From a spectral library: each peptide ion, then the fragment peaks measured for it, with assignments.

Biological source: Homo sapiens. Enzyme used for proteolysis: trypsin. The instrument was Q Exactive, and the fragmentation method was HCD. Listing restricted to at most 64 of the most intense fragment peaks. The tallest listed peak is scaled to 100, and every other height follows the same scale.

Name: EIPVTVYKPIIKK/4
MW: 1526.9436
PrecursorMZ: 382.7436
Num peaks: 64
120.081 6
127.087 5
129.066 26
129.102 100 y1-18
130.086 12 y1-17
136.076 24 immonium Y
143.118 33
147.113 19 y1
155.082 6
159.076 5
169.134 50
170.118 5
171.112 7
173.129 36
175.119 9
183.149 13
187.071 5
197.129 96
201.123 21
211.144 15
215.139 41 a2
225.123 6 b2-18
235.144 4
242.186 10
244.165 4
275.208 11 y2
280.166 11 internal PVT-18
290.713 5
292.166 13
298.176 15 internal PVT
299.718 15 y5(2+)
322.212 16 y11(4+)
322.462 15 y11(4+) M+1
324.228 9 internal PII
325.715 10
326.133 17
326.216 36
332.189 13
341.218 17
379.235 9
388.291 12 y3
397.244 11 internal PVTV
429.279 7 y11(3+)
445.298 5 y7(2+)
452.323 9 internal KPII
454.302 5
455.304 6
488.694 9
494.831 5 y8(2+)
505.255 13
545.356 18 y9(2+)
554.373 6
564.323 9
565.319 5
566.321 5
578.239 11
580.421 5
594.891 6 y10(2+)
598.431 40 y5
651.428 11
693.265 13
726.523 6 y6
879.330 21
889.586 11 y7
Assignment confidence: very strong, 99%

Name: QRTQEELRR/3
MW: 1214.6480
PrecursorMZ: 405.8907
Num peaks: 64
84.045 26 immonium E-18
84.081 40
86.097 72 immonium L/I
101.071 10 a1
102.055 20 immonium E
110.071 24
112.087 17 immonium R-17
115.087 8
129.102 67
130.086 9
136.076 6
147.113 12
173.128 16
175.119 45 y1
201.123 8
204.133 6
214.142 6 y3-17(2+)
218.150 14
222.626 14
222.655 100 y3(2+)
227.102 9
231.123 9
268.139 9 b2-17
278.171 6 y4-18(2+)
287.177 32 y4(2+)
288.204 5
298.139 8
314.192 8 y2-17
332.228 6
351.698 7 y5(2+)
369.187 6 b3-17
378.640 8
380.534 6
385.878 8
386.211 11 b3
388.866 8
391.215 8
394.210 38
399.886 70 p-18(3+)
400.216 96 p-17(3+)
415.726 11 y6(2+)
427.276 15 y3-17
444.244 23
457.245 10 y7-18(2+)
466.251 39 y7(2+)
473.187 6
484.124 7
495.294 13
497.245 6 b4-17
514.276 8 b4
521.275 17 b8(2+)
530.280 28
535.789 7 y8-17(2+)
556.319 8 y4-17
591.305 14
599.813 6
610.319 19
615.319 8 a5
626.288 5 b5-17
643.315 19 b5
697.350 53
744.362 12 a6
756.264 7
772.357 26 b6
Assignment confidence: very strong, 99%

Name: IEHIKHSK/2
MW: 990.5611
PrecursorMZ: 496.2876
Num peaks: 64
69.116 3
70.065 2
84.081 35 immonium K-17
86.097 57 immonium L/I
101.108 6 immonium K
102.055 2 immonium E
110.071 43 immonium H
129.102 35 y1-18
130.086 9 y1-17
138.066 4
147.113 17 y1
156.076 3
199.108 3
215.138 35 a2
216.133 11 y2-18
223.155 9 internal HI-28
225.098 7 internal HS
231.124 10
234.144 31 y2
243.108 3
243.133 16 b2
249.097 7 internal EH-18
251.149 14 internal HI
266.161 4 internal KH
267.108 10 internal EH
295.104 4
302.171 4
311.176 3
335.180 3
353.192 13 y3-18
357.213 8
361.234 2
362.180 7 b3-18
366.218 36 y6-18(2+)
371.203 33 y3
375.223 100 y6(2+)
379.244 7 internal HIK
380.191 48 b3
408.186 3
412.726 3
421.734 9
423.235 5 b7(2+)
430.739 30 y7-18(2+)
432.239 5
439.744 27 y7(2+)
465.281 5 a4
478.277 5
481.287 9 y4-18
487.282 25 p-18(2+)
493.276 12 b4
498.291 10
499.297 30 y4
594.371 7 y5-18
603.335 5
612.381 32 y5
621.354 10
627.334 3
731.427 7 y6-18
740.419 18 b6-18
749.439 32 y6
845.460 5 b7
860.464 3 y7-18
863.472 10
878.481 10 y7
Assignment confidence: very strong, 99%

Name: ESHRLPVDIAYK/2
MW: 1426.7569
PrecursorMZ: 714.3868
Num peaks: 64
101.071 4
103.831 7
110.072 4 immonium H
120.081 3
124.289 5
127.087 10
129.102 47 y1-18
130.086 24 y1-17
136.076 45 immonium Y
143.081 7
143.118 11
147.113 50 y1
155.081 13
171.076 15
171.112 4
175.119 4
207.113 4
226.118 5
268.129 3
272.124 4
287.135 4
288.202 5
292.165 10 y2-18
300.118 4
310.176 69 y2
381.213 33 y3
410.229 3 b7(2+)
458.735 26 b8-18(2+)
467.740 57 b8(2+)
485.272 4
494.297 41 y4
501.280 5
510.241 8 b4
510.294 4
515.278 7 b9-18(2+)
524.282 44 b9(2+)
550.796 10 b10-18(2+)
559.801 45 b10(2+)
606.849 5
609.325 7 y5
612.311 6
623.327 12 b5
641.334 8 b11(2+)
649.863 12 y11(2+)
696.870 5
697.374 5
705.381 30 p-18(2+)
758.359 7
769.382 4
785.413 4
805.444 13 y7
819.449 9 b7
916.462 11 b8-18
918.537 6 y8
934.473 100 b8
992.514 5
1047.559 24 b9
1074.636 4 y9
1090.602 18 a10
1100.586 7 b10-18
1118.595 72 b10
1253.661 14 a11
1281.659 22 b11
1299.673 5
Assignment confidence: very strong, 99%